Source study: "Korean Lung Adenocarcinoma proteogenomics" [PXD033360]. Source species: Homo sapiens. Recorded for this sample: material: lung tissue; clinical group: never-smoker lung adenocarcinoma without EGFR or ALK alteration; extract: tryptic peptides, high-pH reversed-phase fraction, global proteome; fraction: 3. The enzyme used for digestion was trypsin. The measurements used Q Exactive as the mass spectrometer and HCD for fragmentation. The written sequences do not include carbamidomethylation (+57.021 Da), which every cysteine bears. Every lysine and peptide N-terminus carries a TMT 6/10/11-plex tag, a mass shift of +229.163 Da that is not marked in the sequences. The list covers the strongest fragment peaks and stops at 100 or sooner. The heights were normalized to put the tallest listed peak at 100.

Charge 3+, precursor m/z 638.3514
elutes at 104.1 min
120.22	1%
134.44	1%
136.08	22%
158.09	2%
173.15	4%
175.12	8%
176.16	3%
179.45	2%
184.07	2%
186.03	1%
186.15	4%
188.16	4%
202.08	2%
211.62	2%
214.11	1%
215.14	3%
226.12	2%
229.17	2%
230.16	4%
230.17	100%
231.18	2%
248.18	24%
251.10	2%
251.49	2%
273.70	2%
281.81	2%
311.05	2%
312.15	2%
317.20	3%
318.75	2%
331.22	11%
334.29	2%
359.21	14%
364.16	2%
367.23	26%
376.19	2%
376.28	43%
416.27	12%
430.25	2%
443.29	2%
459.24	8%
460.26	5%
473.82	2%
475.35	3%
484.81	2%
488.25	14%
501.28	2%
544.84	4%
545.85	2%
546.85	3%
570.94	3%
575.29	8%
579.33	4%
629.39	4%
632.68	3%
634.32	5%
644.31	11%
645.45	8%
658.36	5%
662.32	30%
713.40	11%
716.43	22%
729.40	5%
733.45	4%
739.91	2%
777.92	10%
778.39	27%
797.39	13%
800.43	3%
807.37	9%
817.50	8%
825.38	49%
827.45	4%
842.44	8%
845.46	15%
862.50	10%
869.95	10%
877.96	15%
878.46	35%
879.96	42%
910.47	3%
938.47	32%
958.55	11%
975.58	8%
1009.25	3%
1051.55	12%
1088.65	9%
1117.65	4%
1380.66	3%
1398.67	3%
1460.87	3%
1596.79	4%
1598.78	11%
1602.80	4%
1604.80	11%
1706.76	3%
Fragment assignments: 230.17 intact tag, 825.38 b5, 376.28 y1, 938.47 b6, 662.32 b4, 367.23 y4(2+), 136.08 imm Y, 716.43 y4-NH3, 845.46 y5-NH3, 488.25 b2, 359.21 b1, 797.39 a5, 1051.55 b7, 331.22 a1, 958.55 y6-NH3, 644.31 b4-H2O, 713.40 y10(2+), 862.50 y5, 777.92 y11(2+), 1088.65 y7, 807.37 b5-H2O, 575.29 b3, 975.58 y6, 460.26 a2, 634.32 a4, 733.45 y4, 544.84 y7(2+), 629.39 y3-NH3, 632.68 precursor-NH3(3+), 910.47 a6, 202.08 int(SN), 251.10 int(SY), 184.07 int(SN-H2O)
Proposed peptide: EESSYILESNRK
Confidence: 0.99
Theoretical neutral mass: 1912.0308 Da
Mass error: +0.8 ppm
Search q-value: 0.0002
Organism: Homo sapiens
Precursor neutral mass: 1912.032 Da
Order not fixed by the main ion series: S9-R11